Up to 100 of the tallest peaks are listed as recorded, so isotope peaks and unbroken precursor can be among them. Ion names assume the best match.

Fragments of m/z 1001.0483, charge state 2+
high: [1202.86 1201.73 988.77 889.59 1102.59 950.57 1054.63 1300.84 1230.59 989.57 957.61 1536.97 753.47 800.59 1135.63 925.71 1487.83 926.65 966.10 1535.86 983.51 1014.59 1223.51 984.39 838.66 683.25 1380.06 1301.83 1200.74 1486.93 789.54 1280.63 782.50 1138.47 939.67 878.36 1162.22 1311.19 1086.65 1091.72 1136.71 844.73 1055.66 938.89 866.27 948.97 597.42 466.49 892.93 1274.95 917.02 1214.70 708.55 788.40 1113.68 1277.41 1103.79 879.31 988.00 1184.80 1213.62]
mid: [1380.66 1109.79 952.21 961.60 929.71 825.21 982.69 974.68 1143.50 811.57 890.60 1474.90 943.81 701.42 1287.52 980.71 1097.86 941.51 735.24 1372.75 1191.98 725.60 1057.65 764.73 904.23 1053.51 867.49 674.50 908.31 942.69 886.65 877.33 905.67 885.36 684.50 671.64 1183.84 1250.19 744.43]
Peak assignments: y6 at 674.50; y7 +N at 788.40; y8 +T at 889.59; y9 +V at 988.77; y10 +F at 1135.63; y14 at 1535.86; b4 at 466.49; b7 +GDD at 753.47; y8 isotope at 890.60; y9 isotope at 989.57; y10 isotope at 1136.71
Peptide call: (+26.02)-VQLVGDDLFVTNTEILAK (uncertain)

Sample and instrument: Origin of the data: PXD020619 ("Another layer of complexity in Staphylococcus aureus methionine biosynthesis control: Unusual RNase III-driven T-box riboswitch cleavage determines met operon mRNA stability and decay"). Organism of origin: Staphylococcus aureus subsp. aureus str. Newman. The digestion used trypsin. Fragmentation type: CID. Low-resolution MS/MS; allow 0.5 m/z on fragment masses.